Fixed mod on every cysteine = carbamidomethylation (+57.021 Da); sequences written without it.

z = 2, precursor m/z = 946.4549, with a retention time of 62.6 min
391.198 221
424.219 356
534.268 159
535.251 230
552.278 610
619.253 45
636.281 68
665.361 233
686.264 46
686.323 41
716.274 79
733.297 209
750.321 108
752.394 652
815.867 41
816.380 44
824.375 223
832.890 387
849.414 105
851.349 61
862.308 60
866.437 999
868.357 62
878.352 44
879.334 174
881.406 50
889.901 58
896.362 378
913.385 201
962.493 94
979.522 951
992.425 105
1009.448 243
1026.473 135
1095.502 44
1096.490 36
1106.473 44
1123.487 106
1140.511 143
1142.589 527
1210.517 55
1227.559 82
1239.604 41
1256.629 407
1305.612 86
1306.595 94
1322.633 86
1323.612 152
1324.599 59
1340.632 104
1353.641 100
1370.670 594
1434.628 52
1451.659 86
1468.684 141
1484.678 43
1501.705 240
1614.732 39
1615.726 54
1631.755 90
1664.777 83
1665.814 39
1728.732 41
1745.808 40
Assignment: INYMNNYLNSIQYNK
How sure: 0.99
Other contenders: -
Mods: none
Monoisotopic mass: 1890.8934 Da
Share of listed intensity explained: 88%
Bonds covered: 13 of 14
Neutral mass: 1890.895 Da
Peptide ends: one end was not made by the enzyme
Residues the ladder does not order: I1-N2
What each peak is: 424.22 -> y3 | 552.28 -> y4 | 665.36 -> y5 | 752.39 -> y6 | 866.44 -> y7 | 979.52 -> y8 | 1142.59 -> y9 | 1256.63 -> y10 | 1370.67 -> y11 | 1501.71 -> y12 | 1664.78 -> y13 | 832.89 -> y13++ | 391.20 -> b3 | 636.28 -> b5 | 750.32 -> b6 | 913.39 -> b7 | 1026.47 -> b8 | 1140.51 -> b9 | 1340.63 -> b11 | 1468.68 -> b12 | 1631.76 -> b13 | 1745.81 -> b14 | 534.27 -> y4-H2O | 535.25 -> y4-NH3 | 849.41 -> y7-NH3 | 962.49 -> y8-NH3 | 1239.60 -> y10-NH3 | 1353.64 -> y11-NH3 | 1484.68 -> y12-NH3 | 824.38 -> y13-NH3++ | 881.41 -> y14-NH3++ | 619.25 -> b5-NH3 | 733.30 -> b6-NH3 | 896.36 -> b7-NH3 | 1009.45 -> b8-NH3 | 1123.49 -> b9-NH3 | 1210.52 -> b10-NH3 | 1322.63 -> b11-H2O | 1323.61 -> b11-NH3 | 1451.66 -> b12-NH3 | 1614.73 -> b13-NH3 | 1615.73 -> b13-NH3 iso1

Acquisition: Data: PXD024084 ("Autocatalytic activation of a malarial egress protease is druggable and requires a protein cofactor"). The specimen is from Plasmodium falciparum 3D7. The protease used was trypsin. Instrument: Orbitrap Fusion Lumos; fragmentation: CID.